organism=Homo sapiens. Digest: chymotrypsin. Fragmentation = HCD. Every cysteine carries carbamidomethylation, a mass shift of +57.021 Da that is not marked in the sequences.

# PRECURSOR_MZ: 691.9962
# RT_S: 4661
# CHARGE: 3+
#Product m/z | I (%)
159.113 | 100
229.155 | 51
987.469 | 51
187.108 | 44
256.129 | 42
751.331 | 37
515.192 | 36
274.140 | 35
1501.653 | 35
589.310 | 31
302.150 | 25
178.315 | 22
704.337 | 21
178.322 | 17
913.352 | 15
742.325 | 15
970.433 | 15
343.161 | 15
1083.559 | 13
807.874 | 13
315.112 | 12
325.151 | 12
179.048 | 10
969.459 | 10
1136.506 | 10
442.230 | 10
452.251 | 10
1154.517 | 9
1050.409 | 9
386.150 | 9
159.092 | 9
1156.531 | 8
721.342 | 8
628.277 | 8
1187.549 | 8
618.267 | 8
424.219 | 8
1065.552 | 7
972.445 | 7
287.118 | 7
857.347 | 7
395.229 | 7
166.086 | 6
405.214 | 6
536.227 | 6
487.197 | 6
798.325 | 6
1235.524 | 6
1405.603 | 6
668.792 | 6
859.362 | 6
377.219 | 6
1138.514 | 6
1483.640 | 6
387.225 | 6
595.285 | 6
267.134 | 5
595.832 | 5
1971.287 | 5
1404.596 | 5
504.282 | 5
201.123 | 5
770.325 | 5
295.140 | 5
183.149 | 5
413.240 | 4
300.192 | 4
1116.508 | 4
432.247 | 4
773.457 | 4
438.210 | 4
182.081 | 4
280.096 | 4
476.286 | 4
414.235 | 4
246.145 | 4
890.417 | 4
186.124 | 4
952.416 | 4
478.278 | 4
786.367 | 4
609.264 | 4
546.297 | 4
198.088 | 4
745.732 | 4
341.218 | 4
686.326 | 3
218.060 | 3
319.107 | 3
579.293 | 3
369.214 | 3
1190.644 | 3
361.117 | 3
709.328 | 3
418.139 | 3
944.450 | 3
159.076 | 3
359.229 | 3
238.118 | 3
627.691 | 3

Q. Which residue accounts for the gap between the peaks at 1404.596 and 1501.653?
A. Delta = 97.057; match: proline (P) (residue mass 97.053).

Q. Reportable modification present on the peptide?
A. Yes. Mods: deamidation on N14.

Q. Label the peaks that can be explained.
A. a2 = 159.113; y8 = 987.469; b2 = 187.108; b3-H2O = 256.129; y13^2+ = 751.331; internal PGCAE = 515.192; b3 = 274.140; y13 = 1501.653; y5 = 589.310; y6 = 704.337; y13-H2O^2+ = 742.325; b4-H2O = 343.161; y14^2+ = 807.874; internal PGC = 315.112; y8-H2O = 969.459; b5-H2O = 442.230; y4 = 452.251; internal PGCA = 386.150; immonium W = 159.092; internal PWN[Deamidated]HGK = 721.342; y10 = 1187.549; y3 = 395.229; y1 = 166.086; internal PWN[Deamidated]H = 536.227; y12 13C = 1405.603; y3-H2O = 377.219; y13-H2O = 1483.640; internal SSVL = 387.225; y2 = 267.134; y12 = 1404.596; internal SVL = 300.192; y9 = 1116.508; internal N[Deamidated]HGK = 438.210; a3 = 246.145; y7 = 890.417; internal GK = 186.124; parent-NH3^3+ = 686.326; internal GC = 218.060; internal CAE = 361.117; internal GCAE = 418.139

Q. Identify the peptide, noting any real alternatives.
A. SVSSVLPGCAEPWN[Deamidated]HGKTF (99%)

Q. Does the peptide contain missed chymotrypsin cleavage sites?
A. n = 1; after W13.